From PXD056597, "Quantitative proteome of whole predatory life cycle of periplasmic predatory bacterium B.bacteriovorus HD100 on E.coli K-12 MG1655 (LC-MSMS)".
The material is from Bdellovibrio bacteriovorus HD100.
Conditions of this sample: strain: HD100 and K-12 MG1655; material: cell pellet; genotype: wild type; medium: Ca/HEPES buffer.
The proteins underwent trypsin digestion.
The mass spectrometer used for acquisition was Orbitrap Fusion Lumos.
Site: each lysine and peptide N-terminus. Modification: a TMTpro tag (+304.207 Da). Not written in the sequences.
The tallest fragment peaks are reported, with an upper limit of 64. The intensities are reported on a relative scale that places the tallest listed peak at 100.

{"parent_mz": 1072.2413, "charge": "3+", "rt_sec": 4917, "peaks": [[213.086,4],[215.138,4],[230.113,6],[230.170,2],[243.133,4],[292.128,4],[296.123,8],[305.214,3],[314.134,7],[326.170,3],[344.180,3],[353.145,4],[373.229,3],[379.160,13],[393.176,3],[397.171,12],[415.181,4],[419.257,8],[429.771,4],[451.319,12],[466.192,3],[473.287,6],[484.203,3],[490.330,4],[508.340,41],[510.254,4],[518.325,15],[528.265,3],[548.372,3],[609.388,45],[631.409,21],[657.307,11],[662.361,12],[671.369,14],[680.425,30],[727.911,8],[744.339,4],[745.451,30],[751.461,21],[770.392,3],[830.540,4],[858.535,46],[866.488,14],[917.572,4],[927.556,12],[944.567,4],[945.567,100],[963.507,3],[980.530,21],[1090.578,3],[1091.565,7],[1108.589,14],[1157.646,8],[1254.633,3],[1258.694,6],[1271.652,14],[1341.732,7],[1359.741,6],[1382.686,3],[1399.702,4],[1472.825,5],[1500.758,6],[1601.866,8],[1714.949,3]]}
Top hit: NVLNLSPDTTIEITQYQNDAATGK
ID confidence: 0.99
Other possibilities: none
Modifications: only the fixed ones | Chemical formula: C127[13C]14H230N32[15N]4O48 | Theoretical neutral mass: 3213.7014 Da | Bond coverage: 22 of 23 | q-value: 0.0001 | Organism: Bdellovibrio bacteriovorus | Neutral mass: 3213.702 Da | Order not shown by the fragments: P7-D8
Peak labels:
213.09 internal-PD
215.14 internal-TI
230.11 internal-TQ
243.13 internal-IE
292.13 internal-QY
296.12 internal-PDT-H2O
305.21 whole tag
314.13 internal-PDT
326.17 internal-TIE-H2O
344.18 internal-TIE
393.18 internal-TQY
415.18 internal-PDTT
419.26 b1
451.32 y1
490.33 a2
508.34 y2
518.33 b2
528.27 internal-PDTTI
609.39 y3
631.41 b3
657.31 internal-PDTTIE
680.43 y4
745.45 b4
751.46 y5
830.54 a5
858.54 b5
866.49 y6
917.57 a6
927.56 b6-H2O
945.57 b6
963.51 y7-NH3
980.53 y7
1090.58 y8-H2O
1091.57 y8-NH3
1108.59 y8
1157.65 b8
1254.63 y9-NH3
1258.69 b9
1271.65 y9
1341.73 b10-H2O
1359.74 b10
1382.69 y10-NH3
1399.70 y10
1472.83 b11
1500.76 y11
1601.87 b12
1714.95 b13